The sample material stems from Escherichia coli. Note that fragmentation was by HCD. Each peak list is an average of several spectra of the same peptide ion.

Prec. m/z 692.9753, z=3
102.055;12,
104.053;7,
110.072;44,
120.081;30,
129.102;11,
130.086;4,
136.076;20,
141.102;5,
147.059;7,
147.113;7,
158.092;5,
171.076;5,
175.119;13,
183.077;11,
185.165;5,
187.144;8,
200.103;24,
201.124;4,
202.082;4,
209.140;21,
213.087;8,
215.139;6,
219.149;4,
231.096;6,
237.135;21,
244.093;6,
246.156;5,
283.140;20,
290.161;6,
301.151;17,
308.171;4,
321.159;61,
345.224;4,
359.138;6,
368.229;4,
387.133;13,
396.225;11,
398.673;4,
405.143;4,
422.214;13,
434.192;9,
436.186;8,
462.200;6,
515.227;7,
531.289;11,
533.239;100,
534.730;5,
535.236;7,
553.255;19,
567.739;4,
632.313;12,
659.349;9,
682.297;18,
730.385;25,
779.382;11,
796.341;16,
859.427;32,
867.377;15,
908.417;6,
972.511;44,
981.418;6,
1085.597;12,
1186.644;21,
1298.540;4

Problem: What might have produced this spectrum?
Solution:
  HVANMENANSTEFVPDCK[Propionamide] (confidence 0.99)

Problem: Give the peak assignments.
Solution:
102.055 → imm(E)
104.053 → imm(M)
110.072 → imm(H)
120.081 → imm(F)
201.124 → y1-NH3
202.082 → int NS
209.140 → a2
213.087 → int PD
231.096 → int TE
237.135 → b2
244.093 → int EN
290.161 → b3-H2O
308.171 → b3
321.159 → y2
398.673 → b7++
422.214 → b4
434.192 → b8++
436.186 → y3
515.227 → y4-H2O
533.239 → y4
534.730 → b10++
553.255 → b5
632.313 → y5
682.297 → b6
779.382 → y6
796.341 → b7
867.377 → b8
908.417 → y7
981.418 → b9
1298.540 → b12

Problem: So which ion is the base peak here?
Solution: The ion y4 gives the peak at m/z 533.239; it corresponds to the last 4 residues (PDCK), charge 1+.